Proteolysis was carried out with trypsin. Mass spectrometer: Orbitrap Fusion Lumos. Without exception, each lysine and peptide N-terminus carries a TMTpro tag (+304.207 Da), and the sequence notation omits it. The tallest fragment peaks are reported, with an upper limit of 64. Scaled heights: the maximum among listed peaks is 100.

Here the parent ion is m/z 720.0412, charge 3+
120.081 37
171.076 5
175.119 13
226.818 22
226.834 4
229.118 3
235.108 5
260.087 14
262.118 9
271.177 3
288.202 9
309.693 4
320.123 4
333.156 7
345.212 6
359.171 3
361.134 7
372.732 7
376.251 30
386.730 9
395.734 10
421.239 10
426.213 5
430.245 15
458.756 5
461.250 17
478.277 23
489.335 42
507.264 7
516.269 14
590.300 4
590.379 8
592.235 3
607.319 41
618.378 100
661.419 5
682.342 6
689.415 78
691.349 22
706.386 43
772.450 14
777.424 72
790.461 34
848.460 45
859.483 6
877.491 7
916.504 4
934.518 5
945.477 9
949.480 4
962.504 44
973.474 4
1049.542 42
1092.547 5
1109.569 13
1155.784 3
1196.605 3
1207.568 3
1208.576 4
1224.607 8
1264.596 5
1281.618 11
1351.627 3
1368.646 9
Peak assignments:
y1	175.119
y2	288.202
y3	478.277
y4	607.319
y5	706.386
y6	777.424
y7	848.460
y8	962.504
y9	1109.569
y10	1224.607
y11	1281.618
y12	1368.646
b1	376.251
b2	489.335
b3	618.378
b4	689.415
b5	790.461
b6	877.491
b7	934.518
b8	1049.542
b9	1196.605
y2-NH3	271.177
y3-NH3	461.250
y8-NH3	945.477
y9-NH3	1092.547
y10-NH3	1207.568
y11-NH3	1264.596
y12-NH3	1351.627
b5-H2O	772.450
b6-H2O	859.483
b7-H2O	916.504
a3	590.379
a4	661.419
int VE	229.118
int SGD	260.087
int FN	262.118
int EW[Trp->Kynurenin]	320.123
int FNA	333.156
int TSGD	361.134
immonium F	120.081
y10-NH3 M+1	1208.576
Top candidate: ALEATSGDFNAAVEW[Trp->Kynurenin]LR (prob. 0.90)
Theoretical neutral mass: 2157.1027 Da
Precursor error: -0.4 ppm
Cleavages seen: 16 of 16
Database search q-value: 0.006
Protein's organism: Bdellovibrio bacteriovorus
Stretches of unproven order: none